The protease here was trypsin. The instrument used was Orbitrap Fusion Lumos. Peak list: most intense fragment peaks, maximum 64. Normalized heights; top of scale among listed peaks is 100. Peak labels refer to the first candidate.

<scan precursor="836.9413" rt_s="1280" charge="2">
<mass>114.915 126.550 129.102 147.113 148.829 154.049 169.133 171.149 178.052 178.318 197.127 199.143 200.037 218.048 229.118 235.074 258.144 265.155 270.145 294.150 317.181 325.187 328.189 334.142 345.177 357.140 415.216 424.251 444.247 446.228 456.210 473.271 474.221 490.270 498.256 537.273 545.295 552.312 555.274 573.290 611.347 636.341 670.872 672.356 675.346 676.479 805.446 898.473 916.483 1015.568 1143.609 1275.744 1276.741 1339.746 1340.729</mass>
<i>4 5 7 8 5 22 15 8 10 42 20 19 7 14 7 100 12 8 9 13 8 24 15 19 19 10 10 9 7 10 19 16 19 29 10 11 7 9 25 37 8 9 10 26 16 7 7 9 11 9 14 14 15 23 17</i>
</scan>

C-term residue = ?
Residue: lysine (K).

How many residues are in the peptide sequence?
The peptide has 15 residues.

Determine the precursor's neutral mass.
The value is 1671.868 Da, the product of (m/z − 1.00728) and 2.

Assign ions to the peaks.
| m/z | ion |
|---|---|
| 147.11 | y1 +K |
| 294.15 | y2 +M(ox) |
| 490.27 | y4 +PV |
| 675.35 | y6 +NA |
| 916.48 | y8 +QI |
| 1015.57 | y9 +V |
| 1143.61 | y10 +Q |
| 1339.75 | y12 +PV |
| 235.07 | b2 +SM(ox) |
| 334.14 | b3 +V |
| 129.10 | y1-H2O |
| 611.35 | y6-CH4SO |
| 1275.74 | y12-CH4SO |
| 270.15 | b3-CH4SO |
| 325.19 | internal-PVQ |
| 552.31 | internal-PVQVQ |
| 1276.74 | y12-CH4SO iso1 |

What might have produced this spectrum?
SM(ox)VPVQVQINAPVM(ox)K
Estimated probability: 0.99

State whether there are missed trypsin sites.
Missed cleavages: none.

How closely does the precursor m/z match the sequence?
With a calculated m/z of 836.9417, the error comes to -0.4 ppm.